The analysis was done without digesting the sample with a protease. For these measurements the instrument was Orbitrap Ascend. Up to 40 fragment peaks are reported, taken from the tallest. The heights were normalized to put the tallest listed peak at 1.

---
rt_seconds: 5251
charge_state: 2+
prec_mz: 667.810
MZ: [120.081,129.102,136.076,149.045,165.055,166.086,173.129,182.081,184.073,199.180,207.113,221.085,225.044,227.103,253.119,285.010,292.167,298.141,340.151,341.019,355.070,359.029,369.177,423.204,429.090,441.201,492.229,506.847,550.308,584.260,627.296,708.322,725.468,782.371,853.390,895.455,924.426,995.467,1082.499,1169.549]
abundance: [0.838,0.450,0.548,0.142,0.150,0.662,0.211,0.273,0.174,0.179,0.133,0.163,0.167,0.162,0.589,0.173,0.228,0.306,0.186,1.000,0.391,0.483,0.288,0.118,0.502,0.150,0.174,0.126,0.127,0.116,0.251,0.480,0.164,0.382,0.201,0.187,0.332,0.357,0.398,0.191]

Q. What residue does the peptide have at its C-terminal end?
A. The residue is phenylalanine (F).

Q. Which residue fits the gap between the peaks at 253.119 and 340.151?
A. The interval measures 87.032 and matches serine (S), residue mass 87.032.

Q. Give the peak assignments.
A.
166.09 y1
253.12 y2
340.15 y3
708.32 y7
292.17 b2
423.20 b3
627.30 b5
853.39 b7
924.43 b8
995.47 b9
1082.50 b10
227.10 int PE
298.14 int PEA
369.18 int PEAA
120.08 imm(F)
136.08 imm(Y)

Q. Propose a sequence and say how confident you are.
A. YKMGFPEAASSF
Reliability: confident, 99%